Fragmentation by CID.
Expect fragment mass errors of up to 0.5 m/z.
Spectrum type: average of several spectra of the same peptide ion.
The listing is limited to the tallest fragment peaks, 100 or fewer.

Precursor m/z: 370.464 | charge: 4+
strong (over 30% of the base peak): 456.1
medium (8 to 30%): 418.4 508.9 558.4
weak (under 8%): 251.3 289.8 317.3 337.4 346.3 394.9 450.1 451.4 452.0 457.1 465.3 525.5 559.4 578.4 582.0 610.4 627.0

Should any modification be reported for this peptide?
Negative.

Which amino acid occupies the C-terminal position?
Lysine, written K.

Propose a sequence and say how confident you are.
IIHVDIDRAELGK (99%)

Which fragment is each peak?
418.4 y11^3, 451.4 y8^2, 456.1 y12^3, 508.9 y9^2, 558.4 y10^2, 582.0 b10^2, 627.0 y11^2

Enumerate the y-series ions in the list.
y8, y9, y10, y11 and y12.

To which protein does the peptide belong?
Acetolactate synthase isozyme 1 large subunit (ilvB, P08142), residues 303 to 315.

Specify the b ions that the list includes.
b10.